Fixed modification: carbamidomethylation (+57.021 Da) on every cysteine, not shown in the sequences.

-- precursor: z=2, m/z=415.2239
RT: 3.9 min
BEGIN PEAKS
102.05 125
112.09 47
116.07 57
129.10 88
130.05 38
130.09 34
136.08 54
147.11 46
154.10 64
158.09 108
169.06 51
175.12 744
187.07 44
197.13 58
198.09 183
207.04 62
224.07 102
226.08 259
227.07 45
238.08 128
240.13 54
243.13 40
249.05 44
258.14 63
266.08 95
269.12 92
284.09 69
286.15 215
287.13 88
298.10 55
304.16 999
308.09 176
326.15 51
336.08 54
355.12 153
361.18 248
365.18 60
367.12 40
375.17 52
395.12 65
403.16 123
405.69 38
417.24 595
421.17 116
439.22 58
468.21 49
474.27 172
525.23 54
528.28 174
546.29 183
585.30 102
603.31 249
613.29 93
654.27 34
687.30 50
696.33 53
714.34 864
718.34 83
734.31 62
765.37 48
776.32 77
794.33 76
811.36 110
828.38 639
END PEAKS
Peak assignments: none made
Matches: no confident match
Neutral mass: 828.433 Da

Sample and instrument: Protease used: trypsin. Data were collected on Orbitrap Fusion Lumos.